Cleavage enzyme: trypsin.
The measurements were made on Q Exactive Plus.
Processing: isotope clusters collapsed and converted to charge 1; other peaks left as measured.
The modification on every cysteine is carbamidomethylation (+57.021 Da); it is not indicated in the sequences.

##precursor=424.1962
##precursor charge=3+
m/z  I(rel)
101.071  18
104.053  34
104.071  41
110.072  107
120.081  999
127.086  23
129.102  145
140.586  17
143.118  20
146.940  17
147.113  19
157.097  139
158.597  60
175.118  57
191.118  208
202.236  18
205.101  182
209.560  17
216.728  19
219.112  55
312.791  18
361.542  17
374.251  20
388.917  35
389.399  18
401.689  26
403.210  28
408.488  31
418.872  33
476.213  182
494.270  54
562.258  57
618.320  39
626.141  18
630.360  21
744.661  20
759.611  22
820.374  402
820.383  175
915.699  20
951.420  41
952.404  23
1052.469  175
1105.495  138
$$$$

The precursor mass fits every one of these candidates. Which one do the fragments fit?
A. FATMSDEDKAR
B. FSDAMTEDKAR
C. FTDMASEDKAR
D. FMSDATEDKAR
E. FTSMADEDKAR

A

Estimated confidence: secure
Interpreted peaks: 104.053 (Imm-M); 120.081 (Imm-F); 175.118 (y1+); 191.118 (a2+); 219.112 (b2+); 374.251 (y3+); 401.689 (y7-H2O++); 476.213 (y8++); 562.258 (y10++); 618.320 (y5+); 820.383 (y7+); 951.420 (y8+); 1052.469 (y9+); 1105.495 (y10-H2O+)